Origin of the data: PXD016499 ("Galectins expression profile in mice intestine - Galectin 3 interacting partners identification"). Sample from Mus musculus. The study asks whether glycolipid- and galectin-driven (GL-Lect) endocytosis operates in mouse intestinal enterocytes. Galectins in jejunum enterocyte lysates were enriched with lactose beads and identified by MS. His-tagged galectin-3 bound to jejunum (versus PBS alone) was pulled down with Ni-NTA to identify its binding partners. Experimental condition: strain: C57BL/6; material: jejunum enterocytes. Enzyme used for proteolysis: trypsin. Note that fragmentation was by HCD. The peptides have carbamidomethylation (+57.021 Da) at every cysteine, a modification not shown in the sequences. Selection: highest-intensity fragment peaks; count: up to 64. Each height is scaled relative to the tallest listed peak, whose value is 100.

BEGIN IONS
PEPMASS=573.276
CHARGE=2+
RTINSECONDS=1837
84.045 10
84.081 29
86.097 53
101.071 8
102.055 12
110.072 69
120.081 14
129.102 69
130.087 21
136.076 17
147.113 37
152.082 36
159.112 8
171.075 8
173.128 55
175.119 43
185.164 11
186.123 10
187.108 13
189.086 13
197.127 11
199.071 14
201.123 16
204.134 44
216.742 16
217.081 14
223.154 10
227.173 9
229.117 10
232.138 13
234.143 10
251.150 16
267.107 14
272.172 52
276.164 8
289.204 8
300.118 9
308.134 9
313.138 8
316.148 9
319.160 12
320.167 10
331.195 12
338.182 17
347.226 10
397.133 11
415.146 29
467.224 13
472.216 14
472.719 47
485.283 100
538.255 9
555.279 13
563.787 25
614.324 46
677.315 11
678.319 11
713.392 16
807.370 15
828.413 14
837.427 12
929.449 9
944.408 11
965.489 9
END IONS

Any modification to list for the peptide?
No modifications to list.

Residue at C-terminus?
The residue is arginine (R).

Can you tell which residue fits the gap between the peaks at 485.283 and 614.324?
The spacing comes out at 129.041. That corresponds to glutamate (E), residue mass 129.043.

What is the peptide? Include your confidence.
ESTDVEPGVGR (secure)

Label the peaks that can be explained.
84.045 -> Imm-E-H2O | 102.055 -> a1 | 175.119 -> y1 | 189.086 -> a2 | 199.071 -> b2-H2O | 217.081 -> b2 | 232.138 -> y2 | 300.118 -> b3-H2O | 316.148 -> int TDV | 415.146 -> b4-H2O | 485.283 -> y5 | 614.324 -> y6 | 713.392 -> y7 | 828.413 -> y8

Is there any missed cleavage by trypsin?
Zero missed sites.

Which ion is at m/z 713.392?
What appears at m/z 713.392 is y7, namely the last 7 residues (VEPGVGR), charge 1+.